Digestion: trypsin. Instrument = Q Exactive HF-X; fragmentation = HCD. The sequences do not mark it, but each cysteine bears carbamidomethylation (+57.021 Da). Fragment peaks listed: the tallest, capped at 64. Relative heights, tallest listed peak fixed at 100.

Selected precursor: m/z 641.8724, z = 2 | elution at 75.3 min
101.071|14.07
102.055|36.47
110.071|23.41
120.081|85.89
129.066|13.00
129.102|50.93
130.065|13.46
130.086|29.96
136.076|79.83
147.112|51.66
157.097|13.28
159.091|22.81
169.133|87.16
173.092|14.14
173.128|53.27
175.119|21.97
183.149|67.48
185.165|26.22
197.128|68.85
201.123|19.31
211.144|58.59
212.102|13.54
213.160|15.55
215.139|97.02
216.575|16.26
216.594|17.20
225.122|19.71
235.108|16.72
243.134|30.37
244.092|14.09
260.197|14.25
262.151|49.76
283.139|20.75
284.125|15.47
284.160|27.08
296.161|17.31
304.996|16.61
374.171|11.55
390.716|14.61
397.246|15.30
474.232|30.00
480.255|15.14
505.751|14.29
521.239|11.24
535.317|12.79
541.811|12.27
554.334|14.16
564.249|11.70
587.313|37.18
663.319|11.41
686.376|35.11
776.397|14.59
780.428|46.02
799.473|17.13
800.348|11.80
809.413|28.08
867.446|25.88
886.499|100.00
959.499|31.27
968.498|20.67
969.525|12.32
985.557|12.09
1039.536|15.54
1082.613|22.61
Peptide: SIPVSLVLPDSR
Posterior probability: 0.99
Calculated monoisotopic mass: 1281.7293 Da; Mass error: +0.8 ppm; Intensity explained: 24%; Bonds covered: 9 of 11; Neutral mass: 1281.730 Da; Order not fixed by the main ion series: S1-I2, P9-D10
Ions assigned:
175.119	y1
262.151	y2
474.232	y4
587.313	y5
686.376	y6
799.473	y7
886.499	y8
985.557	y9
1082.613	y10
541.811	y10^2
201.123	b2
397.246	b4
173.128	a2
284.160	internal-PVS